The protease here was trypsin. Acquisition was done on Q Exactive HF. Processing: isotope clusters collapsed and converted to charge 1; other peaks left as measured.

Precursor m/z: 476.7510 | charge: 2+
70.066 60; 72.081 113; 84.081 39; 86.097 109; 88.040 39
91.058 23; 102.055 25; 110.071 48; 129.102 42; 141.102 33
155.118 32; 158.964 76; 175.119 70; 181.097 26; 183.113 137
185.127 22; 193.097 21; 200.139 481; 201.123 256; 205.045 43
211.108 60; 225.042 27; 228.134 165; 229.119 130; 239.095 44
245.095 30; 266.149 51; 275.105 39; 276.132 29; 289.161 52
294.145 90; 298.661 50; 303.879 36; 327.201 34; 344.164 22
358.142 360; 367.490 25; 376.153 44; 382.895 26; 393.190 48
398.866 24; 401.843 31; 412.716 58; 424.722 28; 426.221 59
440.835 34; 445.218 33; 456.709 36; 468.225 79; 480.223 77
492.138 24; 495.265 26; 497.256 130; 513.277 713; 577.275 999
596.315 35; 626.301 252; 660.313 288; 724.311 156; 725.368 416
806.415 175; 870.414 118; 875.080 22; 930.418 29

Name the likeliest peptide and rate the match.
NIVEAHGGR
How sure: 0.99

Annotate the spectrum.
y1	175.119
y3	289.161
y4	426.221
y5	497.256
y6	626.301
y7	725.368
b2	228.134
b3	327.201
b2-NH3	211.108
a2	200.139
immonium V	72.081
immonium L/I	86.097
immonium E	102.055
immonium H	110.071